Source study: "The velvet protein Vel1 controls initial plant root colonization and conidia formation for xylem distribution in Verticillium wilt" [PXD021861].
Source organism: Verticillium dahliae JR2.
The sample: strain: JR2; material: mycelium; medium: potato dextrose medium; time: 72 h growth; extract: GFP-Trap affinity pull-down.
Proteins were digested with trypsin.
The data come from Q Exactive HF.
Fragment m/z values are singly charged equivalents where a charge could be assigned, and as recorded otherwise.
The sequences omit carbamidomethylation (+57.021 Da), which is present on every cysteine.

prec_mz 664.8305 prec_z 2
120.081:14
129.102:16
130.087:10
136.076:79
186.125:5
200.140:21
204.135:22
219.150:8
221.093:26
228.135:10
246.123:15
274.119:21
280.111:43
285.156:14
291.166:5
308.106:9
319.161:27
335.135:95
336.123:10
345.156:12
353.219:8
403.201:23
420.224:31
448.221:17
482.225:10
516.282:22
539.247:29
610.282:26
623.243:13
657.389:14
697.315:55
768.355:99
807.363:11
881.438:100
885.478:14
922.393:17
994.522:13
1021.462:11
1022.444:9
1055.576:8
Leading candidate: YGNILASAGYDGK
Conf.: 0.99
Also possible: none
Formula: C59H89N15O20; Calculated mass: 1327.6408 Da; Precursor mass error: +4.2 ppm; Explained intensity: 71%; Backbone bonds with an ion: 10 of 12; From protein: Protein transport protein SEC13 (BJF96_g3042, A0A2J8EPU7); Organism: Verticillium dahliae; Precursor neutral mass: 1327.646 Da
Annotation:
120.081:14 unassigned
129.102:16 y1-H2O
130.087:10 y1-NH3
136.076:79 immonium Y
186.125:5 y2-H2O
200.140:21 int. NI-CO
204.135:22 y2
219.150:8 unassigned
221.093:26 b2
228.135:10 int. NI
246.123:15 unassigned
274.119:21 unassigned
280.111:43 unassigned
285.156:14 int. GNI
291.166:5 unassigned
308.106:9 unassigned
319.161:27 y3
335.135:95 b3
336.123:10 unassigned
345.156:12 unassigned
353.219:8 unassigned
403.201:23 unassigned
420.224:31 a4
448.221:17 b4
482.225:10 y4
516.282:22 unassigned
539.247:29 y5
610.282:26 y6
623.243:13 unassigned
657.389:14 unassigned
697.315:55 y7
768.355:99 y8
807.363:11 unassigned
881.438:100 y9
885.478:14 unassigned
922.393:17 unassigned
994.522:13 y10
1021.462:11 unassigned
1022.444:9 unassigned
1055.576:8 unassigned